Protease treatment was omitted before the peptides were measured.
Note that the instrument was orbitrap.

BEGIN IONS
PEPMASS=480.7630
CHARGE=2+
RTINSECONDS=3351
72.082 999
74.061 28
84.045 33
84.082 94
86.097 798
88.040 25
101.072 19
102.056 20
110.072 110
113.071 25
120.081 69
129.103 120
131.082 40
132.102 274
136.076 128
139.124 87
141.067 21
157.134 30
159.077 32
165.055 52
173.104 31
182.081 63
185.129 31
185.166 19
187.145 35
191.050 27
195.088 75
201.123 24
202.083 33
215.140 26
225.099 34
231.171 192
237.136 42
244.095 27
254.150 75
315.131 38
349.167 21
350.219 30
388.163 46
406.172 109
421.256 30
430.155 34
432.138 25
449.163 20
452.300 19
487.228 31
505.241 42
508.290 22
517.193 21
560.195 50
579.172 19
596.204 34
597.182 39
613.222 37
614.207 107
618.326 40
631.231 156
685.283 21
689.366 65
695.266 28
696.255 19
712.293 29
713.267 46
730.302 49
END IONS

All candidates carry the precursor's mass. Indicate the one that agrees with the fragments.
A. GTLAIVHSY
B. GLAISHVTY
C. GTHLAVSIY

(A)

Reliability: very strong, 99%
Interpreted peaks:
immonium V	72.082
immonium T	74.061
immonium L/I	86.097
immonium H	110.072
a2+	131.082
immonium Y	136.076
b2-H2O+	141.067
internal LA-CO	157.134
b2+	159.077
y1+	182.081
internal LA	185.129
internal TL-CO	187.145
internal TL	215.140
internal HS	225.099
internal VH	237.136
b3-H2O+	254.150
internal IVH	350.219
y3-H2O+	388.163
y3+	406.172
internal AIVH	421.256
y4-H2O+	487.228
y4+	505.241
y5+	618.326
y6+	689.366